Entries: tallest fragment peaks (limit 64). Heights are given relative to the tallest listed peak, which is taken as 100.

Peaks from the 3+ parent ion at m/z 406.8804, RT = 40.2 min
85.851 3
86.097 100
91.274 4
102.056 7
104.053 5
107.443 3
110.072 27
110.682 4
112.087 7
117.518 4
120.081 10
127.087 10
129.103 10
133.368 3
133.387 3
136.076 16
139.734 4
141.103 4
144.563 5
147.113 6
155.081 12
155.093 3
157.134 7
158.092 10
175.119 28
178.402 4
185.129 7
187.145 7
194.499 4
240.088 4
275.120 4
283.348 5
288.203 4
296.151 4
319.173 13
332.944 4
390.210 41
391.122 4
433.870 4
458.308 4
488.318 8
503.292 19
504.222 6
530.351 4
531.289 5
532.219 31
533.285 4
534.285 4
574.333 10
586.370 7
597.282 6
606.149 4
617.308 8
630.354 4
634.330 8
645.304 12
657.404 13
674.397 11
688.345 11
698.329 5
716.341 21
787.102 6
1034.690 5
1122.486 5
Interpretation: RDMELAIASGR, 99%
Explained intensity: 56% | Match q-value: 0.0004 | Protein: Delta-1-pyrroline-5-carboxylate synthase (LOC127350395, A0A8C4I922) | Taxon: Dicentrarchus labrax | Measured neutral mass: 1217.619 Da | Order not fixed by the main ion series: R1-E4, S9-G10
Fragment ions: 86.097 is Imm-L/I, 102.056 is Imm-E, 104.053 is Imm-M, 112.087 is Imm-R-NH3, 157.134 is internal LA-CO, 158.092 is y_1-NH3, 175.119 is y_1, 185.129 is internal LA, 319.173 is y_3, 390.210 is y_4, 503.292 is y_5, 504.222 is a_4, 532.219 is b_4, 574.333 is y_6, 617.308 is a_5, 645.304 is b_5, 688.345 is a_6, 698.329 is b_6-H2O, 716.341 is b_6

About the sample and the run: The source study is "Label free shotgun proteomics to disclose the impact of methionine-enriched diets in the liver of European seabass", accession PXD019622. The sample analysed here came from Dicentrarchus labrax. Recorded for this sample: material: liver; time: 85 days of feeding. Enzyme: trypsin. Source instrument: Q Exactive.